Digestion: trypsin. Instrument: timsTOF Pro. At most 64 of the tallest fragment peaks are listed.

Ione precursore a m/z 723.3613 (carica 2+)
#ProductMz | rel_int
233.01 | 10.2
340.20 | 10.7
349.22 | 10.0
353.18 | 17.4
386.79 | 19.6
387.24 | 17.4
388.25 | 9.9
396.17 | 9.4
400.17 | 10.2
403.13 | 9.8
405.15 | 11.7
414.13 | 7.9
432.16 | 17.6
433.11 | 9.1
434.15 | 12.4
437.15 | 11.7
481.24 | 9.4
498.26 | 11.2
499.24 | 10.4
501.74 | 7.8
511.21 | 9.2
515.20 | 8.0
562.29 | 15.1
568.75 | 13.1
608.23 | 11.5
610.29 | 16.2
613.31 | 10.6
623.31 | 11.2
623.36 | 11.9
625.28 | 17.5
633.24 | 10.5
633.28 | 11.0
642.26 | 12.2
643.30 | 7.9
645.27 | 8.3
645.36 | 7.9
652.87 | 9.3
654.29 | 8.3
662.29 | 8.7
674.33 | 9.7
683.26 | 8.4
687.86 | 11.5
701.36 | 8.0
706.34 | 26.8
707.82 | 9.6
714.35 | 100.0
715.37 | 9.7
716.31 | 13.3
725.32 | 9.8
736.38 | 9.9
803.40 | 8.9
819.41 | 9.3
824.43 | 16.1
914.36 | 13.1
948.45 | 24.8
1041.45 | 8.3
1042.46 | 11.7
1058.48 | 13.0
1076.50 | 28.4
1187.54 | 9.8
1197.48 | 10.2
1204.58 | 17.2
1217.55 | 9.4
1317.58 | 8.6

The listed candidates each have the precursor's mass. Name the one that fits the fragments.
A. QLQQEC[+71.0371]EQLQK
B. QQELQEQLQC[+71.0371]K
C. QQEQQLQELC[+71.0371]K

Candidate A. Match counts for b and y ions: 7 for A, 1 for B and 0 for C.

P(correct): 0.99
Peaks accounted for: 388.25 -> y3+, 645.36 -> y5+, 819.41 -> y6+, 948.45 -> y7+, 1076.50 -> y8+, 1204.58 -> y9+, 498.26 -> b4+, 1058.48 -> y8-H2O+, 1187.54 -> y9-NH3+, 353.18 -> b3-NH3+, 481.24 -> b4-NH3+, 610.29 -> b5-NH3+, 714.35 -> precursor-H2O++